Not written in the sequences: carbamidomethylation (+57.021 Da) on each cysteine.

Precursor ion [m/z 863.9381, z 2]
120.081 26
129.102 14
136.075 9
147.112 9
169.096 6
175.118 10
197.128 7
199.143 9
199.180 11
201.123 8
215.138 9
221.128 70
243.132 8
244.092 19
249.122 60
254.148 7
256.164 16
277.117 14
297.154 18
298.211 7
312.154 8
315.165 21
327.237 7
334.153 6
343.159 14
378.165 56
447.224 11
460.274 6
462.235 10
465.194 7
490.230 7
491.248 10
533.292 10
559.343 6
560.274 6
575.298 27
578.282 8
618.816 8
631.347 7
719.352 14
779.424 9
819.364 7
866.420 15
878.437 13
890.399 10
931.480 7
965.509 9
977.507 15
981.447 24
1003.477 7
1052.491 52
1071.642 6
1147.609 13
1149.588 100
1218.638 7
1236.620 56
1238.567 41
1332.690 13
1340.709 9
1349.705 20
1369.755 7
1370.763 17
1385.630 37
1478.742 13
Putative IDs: none found
Observed mass: 1725.862 Da

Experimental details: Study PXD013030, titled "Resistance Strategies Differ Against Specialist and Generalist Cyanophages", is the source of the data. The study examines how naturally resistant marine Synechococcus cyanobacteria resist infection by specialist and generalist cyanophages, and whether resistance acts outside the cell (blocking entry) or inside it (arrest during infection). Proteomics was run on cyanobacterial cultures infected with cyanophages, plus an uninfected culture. Sample conditions: organism: Synechococcus; treatment: cyanophage infection. The peptides come from proteins digested with trypsin. For these measurements the instrument was Q Exactive and fragmentation was done by HCD.